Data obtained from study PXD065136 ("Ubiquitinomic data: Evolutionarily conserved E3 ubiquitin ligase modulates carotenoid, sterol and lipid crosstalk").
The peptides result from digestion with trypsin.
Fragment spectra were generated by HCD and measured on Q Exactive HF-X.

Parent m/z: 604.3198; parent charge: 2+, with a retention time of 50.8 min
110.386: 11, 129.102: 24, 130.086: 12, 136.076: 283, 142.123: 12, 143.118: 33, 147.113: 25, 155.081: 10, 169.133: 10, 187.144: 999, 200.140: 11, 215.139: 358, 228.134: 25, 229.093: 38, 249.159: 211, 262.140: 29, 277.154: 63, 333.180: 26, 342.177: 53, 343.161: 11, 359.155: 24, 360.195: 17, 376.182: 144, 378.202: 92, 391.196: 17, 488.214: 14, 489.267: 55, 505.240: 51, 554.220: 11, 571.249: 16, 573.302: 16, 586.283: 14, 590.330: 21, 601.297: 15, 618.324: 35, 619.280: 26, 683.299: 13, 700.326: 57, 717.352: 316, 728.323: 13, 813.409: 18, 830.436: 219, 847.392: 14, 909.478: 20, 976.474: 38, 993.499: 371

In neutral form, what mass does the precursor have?
Mass (neutral) 1206.625 Da, computed as (m/z − 1.00728) × 2.

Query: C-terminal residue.
The residue is lysine (K).

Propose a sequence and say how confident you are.
TLYINNINDK
Assignment confidence: 0.99

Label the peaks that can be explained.
- 129.10: y1-H2O
- 130.09: y1-NH3
- 136.08: imm Y
- 147.11: y1
- 187.14: a2
- 200.14: int(IN-CO)
- 215.14: b2
- 228.13: int(IN)
- 229.09: int(NN)
- 249.16: int(LY-CO)
- 262.14: y2
- 277.15: int(LY)
- 342.18: int(INN)
- 343.16: int(IND)
- 359.16: y3-NH3
- 360.20: b3-H2O
- 376.18: y3
- 378.20: b3
- 391.20: int(YIN)
- 489.27: y4
- 505.24: int(YINN)
- 586.28: y5-NH3
- 700.33: y6-NH3
- 717.35: y6
- 813.41: y7-NH3
- 830.44: y7
- 976.47: y8-NH3
- 993.50: y8